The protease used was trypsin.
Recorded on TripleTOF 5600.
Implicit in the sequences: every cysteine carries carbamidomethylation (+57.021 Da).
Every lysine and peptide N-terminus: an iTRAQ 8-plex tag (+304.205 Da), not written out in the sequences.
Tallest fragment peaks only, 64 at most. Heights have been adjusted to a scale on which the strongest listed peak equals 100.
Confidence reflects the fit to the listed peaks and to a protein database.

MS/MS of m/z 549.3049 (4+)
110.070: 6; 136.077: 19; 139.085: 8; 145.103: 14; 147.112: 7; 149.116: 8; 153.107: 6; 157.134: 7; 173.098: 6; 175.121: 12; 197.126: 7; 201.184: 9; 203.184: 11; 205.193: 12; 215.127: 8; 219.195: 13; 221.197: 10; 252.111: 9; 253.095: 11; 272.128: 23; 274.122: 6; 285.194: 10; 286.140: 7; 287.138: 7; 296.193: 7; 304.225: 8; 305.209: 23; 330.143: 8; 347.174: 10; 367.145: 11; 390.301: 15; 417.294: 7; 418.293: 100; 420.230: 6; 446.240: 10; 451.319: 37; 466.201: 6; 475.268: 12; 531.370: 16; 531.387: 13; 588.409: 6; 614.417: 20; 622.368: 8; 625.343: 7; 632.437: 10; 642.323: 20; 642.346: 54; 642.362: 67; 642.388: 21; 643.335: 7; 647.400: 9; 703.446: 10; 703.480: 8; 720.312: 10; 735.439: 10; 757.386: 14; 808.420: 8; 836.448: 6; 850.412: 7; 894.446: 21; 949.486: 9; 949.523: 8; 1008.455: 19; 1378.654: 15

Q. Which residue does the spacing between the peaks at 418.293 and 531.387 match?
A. The separation is 113.094, consistent with leucine or isoleucine (L/I) at residue mass 113.084.

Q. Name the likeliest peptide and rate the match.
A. LITAIGDVVNHDPVVGDR
Posterior probability: 99%

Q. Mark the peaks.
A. 418.293 -> b1+ | 642.362 -> y6+ | 272.128 -> int GDV | 894.446 -> y8+ | 614.417 -> b3-H2O+ | 1378.654 -> y13+ | 390.301 -> a1+ | 757.386 -> y7+ | 531.387 -> b2+ | 175.121 -> y1+ | 446.240 -> y4+ | 347.174 -> y3+ | 632.437 -> b3+ | 330.143 -> y3-NH3+ | 703.480 -> b4+ | 286.140 -> int IGD | 625.343 -> y6-NH3+ | 110.070 -> imm(H)

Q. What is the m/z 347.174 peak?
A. m/z 347.174 is identified as y3+, representing the last 3 residues (GDR), charge 1+.

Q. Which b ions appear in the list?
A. b1, b2, b3 and b4.

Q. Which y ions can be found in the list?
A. y1, y3, y4, y6, y7, y8 and y13.

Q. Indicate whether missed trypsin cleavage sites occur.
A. No site was missed.